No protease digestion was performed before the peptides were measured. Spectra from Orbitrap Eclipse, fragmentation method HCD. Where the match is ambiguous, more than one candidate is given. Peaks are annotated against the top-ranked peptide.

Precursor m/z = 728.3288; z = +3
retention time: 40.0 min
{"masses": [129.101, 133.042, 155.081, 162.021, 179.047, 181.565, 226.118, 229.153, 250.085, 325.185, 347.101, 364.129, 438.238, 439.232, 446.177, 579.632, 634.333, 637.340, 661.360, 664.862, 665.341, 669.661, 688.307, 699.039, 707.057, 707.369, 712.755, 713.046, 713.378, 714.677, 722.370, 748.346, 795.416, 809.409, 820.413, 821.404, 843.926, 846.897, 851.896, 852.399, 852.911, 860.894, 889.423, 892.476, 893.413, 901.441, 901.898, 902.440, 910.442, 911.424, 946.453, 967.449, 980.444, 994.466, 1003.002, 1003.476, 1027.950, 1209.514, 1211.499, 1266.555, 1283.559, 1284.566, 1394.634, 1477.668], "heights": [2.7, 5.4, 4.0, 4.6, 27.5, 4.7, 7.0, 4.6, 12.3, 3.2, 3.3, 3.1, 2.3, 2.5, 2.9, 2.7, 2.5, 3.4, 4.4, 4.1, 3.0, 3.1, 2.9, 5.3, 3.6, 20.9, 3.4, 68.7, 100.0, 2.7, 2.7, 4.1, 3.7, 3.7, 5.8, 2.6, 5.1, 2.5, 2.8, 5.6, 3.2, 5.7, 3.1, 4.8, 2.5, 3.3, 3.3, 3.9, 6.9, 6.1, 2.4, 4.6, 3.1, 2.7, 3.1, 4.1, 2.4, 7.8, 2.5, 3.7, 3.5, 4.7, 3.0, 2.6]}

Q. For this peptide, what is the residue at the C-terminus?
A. C (cysteine).

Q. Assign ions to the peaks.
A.
  179.047 y1
  250.085 y2
  364.129 y3
  688.307 y7
  634.333 b5
  820.413 b6
  980.444 b7
  1209.514 b9
  1266.555 b10
  1394.634 b11
  748.346 b12 2+
  860.894 b15 2+
  910.442 b16 2+
  967.449 b17 2+
  347.101 y3-NH3
  446.177 y4-NH3
  1477.668 b12-H2O
  851.896 b15-H2O 2+
  852.399 b15-NH3 2+
  901.441 b16-H2O 2+
  994.466 b18-NH3 2+
  226.118 int. PGA
  439.232 int. PGAVN
  133.042 imm C(cam)

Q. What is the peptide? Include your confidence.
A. INSRYWC[+57.0215]NDGKTPGAVNAC[+57.0215]
Est. probability: 99%

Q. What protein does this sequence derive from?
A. Lysozyme C (LYZ, P61626), residues 77 to 95.

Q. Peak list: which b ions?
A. b5, b6, b7, b9, b10, b11, b12, b15, b16 and b17.

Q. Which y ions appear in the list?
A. y1, y2, y3 and y7.